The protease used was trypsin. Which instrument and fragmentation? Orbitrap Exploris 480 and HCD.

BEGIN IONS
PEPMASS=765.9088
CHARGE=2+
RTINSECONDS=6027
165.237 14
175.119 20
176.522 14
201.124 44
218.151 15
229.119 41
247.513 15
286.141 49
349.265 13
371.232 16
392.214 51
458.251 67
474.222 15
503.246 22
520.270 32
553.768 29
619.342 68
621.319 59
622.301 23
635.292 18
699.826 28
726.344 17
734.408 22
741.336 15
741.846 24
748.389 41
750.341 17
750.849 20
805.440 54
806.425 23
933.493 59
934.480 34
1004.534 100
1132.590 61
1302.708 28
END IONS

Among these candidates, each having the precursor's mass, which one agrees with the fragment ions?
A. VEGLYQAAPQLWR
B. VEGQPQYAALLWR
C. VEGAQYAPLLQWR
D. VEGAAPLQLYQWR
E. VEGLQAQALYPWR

Candidate E, VEGLQAQALYPWR.

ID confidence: high, 99%
Ions assigned: 1004.534 -> y8 | 458.251 -> y3 | 1132.590 -> y9 | 933.493 -> y7 | 621.319 -> y4 | 805.440 -> y6 | 286.141 -> b3 | 201.124 -> a2 | 229.119 -> b2 | 1302.708 -> y11 | 734.408 -> y5 | 175.119 -> y1